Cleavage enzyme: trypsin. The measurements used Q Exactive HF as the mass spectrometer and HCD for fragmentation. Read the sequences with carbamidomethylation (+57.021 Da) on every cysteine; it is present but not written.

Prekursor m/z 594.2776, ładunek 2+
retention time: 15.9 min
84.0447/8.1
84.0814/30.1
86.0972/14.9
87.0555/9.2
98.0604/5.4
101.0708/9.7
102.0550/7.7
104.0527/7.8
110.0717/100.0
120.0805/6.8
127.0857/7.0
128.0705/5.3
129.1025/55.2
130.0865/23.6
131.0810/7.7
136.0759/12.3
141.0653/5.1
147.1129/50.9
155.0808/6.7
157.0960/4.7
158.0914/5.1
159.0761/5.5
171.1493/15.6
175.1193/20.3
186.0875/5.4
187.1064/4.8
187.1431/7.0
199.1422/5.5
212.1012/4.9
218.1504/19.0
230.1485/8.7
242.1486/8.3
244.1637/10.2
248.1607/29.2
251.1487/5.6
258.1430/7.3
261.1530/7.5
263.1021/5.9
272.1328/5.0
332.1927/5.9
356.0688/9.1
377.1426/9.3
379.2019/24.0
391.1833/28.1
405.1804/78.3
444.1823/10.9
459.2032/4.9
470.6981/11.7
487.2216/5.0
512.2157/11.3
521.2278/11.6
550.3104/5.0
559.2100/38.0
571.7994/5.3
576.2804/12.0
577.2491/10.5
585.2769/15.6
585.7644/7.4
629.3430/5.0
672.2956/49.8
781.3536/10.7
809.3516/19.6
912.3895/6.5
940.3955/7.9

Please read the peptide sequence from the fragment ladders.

A neutral mass of 1186.541 Da follows from the precursor at m/z 594.2776 with charge 2+.

Take water plus a proton (19.018) as the start and read the y series from the C-terminus:
y1 147.1129: +128.0951 = K
y2 248.1607: +101.0478 = T
y3 379.2019: +131.0412 = M
y5 629.3430: +250.1411 = a gap, perhaps H + L/I
Delta (MH+ - last y): 558.20 = a stretch that the mass alone does not identify

The b ladder begins at 1.007 (a proton) and is read from the N-terminus:
b2 272.1328: +271.1255 = a gap, perhaps D + R
b4 444.1823: +172.0495 = a gap, perhaps D + G
b5 559.2100: +115.0277 = D
b6 672.2956: +113.0856 = L/I
b7 809.3516: +137.0560 = H
b8 940.3955: +131.0439 = M
Interval from the last b ion to the full peptide (MH+ less H2O): 229.14 = a gap, perhaps K + T

Putting the steps together: [271.1255 Da][172.0495 Da]DLHMTK. This is not a full sequence. I and L are not distinguished.

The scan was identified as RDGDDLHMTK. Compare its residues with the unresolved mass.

RD accounts for the 271.1255 gap (calc. 271.128).
GD accounts for the 172.0495 gap (calc. 172.048).
The peptide's calculated mass is 1186.540 Da.

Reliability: very high
Assignments: immonium K-NH3 84.0814; immonium L/I 86.0972; immonium M 104.0527; immonium H 110.0717; y(1)-H2O 129.1025; y(1)-NH3 130.0865; y(1) 147.1129; y(2)-H2O 230.1485; y(2) 248.1607; int(LH) 251.1487; b(2) 272.1328; y(3) 379.2019; b(7)^2 405.1804; b(4) 444.1823; b(8)^2 470.6981; b(9)-H2O^2 512.2157; b(9)^2 521.2278; b(5) 559.2100; prec-H2O^2 585.2769; prec-NH3^2 585.7644; y(5) 629.3430; b(6) 672.2956; a(7) 781.3536; b(7) 809.3516; b(8) 940.3955